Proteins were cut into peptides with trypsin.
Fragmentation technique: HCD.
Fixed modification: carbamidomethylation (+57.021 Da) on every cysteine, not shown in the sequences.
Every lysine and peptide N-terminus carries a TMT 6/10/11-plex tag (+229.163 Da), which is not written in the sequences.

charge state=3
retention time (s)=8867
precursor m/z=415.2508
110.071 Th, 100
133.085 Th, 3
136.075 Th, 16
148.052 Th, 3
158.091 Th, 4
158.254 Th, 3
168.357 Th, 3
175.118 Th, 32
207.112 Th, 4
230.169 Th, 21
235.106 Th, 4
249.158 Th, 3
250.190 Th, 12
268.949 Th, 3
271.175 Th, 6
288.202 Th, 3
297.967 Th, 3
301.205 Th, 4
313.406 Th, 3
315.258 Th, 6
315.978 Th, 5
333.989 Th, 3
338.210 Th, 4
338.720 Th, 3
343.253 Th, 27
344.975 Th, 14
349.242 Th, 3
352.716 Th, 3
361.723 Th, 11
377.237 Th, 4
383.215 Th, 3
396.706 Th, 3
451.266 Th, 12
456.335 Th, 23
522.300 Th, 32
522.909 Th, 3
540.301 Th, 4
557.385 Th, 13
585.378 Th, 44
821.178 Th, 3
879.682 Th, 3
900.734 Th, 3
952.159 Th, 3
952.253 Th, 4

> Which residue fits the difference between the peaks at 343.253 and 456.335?
A gap of 113.082 fits leucine or isoleucine (L/I), residue mass 113.084.

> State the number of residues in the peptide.
Residues: 8.

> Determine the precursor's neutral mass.
Computed: 1242.731 Da. Method: (m/z − 1.00728) × 3.

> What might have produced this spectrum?
LLEHAYLR [very high, 99%]

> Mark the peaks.
110.071 → H immonium
136.075 → Y immonium
158.091 → y1-NH3
175.118 → y1
207.112 → int(AY-CO)
230.169 → cleaved tag
235.106 → int(AY)
271.175 → y2-NH3
288.202 → y2
315.258 → a1
343.253 → b1
352.716 → b4-H2O 2+
361.723 → b4 2+
451.266 → y3
456.335 → b2
522.300 → y4
557.385 → a3
585.378 → b3

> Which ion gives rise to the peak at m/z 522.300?
m/z 522.300: y4, the last 4 residues (AYLR), charge 1+.